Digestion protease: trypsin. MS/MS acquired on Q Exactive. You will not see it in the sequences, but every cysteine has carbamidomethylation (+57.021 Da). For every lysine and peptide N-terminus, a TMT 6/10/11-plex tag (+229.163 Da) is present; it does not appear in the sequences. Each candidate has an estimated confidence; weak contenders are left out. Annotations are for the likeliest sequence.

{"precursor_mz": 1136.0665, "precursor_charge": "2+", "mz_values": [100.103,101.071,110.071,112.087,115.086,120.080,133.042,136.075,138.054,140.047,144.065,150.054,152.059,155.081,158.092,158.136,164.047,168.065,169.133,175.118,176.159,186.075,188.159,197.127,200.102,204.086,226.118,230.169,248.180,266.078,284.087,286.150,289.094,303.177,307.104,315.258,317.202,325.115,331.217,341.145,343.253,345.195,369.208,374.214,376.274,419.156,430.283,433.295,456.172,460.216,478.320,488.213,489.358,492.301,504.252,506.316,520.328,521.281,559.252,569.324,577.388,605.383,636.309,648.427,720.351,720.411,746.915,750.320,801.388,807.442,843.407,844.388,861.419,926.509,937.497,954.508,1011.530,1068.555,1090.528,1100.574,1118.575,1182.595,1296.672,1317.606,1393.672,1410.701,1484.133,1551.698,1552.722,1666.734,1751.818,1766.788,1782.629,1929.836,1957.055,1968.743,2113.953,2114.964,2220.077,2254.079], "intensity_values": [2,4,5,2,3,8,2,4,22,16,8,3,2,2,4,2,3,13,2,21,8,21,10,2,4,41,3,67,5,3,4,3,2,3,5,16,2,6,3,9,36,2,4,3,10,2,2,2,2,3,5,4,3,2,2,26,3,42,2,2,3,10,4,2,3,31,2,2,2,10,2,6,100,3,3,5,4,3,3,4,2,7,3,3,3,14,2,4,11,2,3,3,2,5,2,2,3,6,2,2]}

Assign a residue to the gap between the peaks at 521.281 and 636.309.
Between the peaks lies a gap of 115.028, matching aspartate (D), for which the residue mass is 115.027.

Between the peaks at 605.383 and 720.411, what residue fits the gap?
The peaks are 115.028 apart, matching aspartate (D) with residue mass 115.027.

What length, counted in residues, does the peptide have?
Number of residues: 18.

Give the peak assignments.
175.118 = y1 | 303.177 = y2 | 374.214 = y3 | 521.281 = y4 | 636.309 = y5 | 861.419 = y7 | 1317.606 = y12 | 1551.698 = y14 | 1666.734 = y15 | 343.253 = b1 | 506.316 = b2 | 605.383 = b3 | 720.411 = b4 | 807.442 = b5 | 954.508 = b6 | 1011.530 = b7 | 1068.555 = b8 | 1182.595 = b9 | 1410.701 = b11 | 158.092 = y1-NH3 | 286.150 = y2-NH3 | 504.252 = y4-NH3 | 843.407 = y7-H2O | 844.388 = y7-NH3 | 1393.672 = b11-NH3 | 315.258 = a1 | 478.320 = a2 | 577.388 = a3 | 926.509 = a6 | 200.102 = int AQ | 226.118 = int PQ | 341.145 = int DPQ | 456.172 = int DPQD | 488.213 = int PQDF | 559.252 = int PQDFA | 101.071 = immonium Q | 112.087 = immonium R-NH3 | 120.080 = immonium F | 136.075 = immonium Y | 230.169 = tag ion

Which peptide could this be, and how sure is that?
LYVDSFGGNIDPQDFAQR [secure]

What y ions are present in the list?
y1, y2, y3, y4, y5, y7, y12, y14 and y15.

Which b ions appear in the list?
b1, b2, b3, b4, b5, b6, b7, b8, b9 and b11.

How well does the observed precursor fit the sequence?
The m/z calculates to 1136.0658, so the error is +0.6 ppm.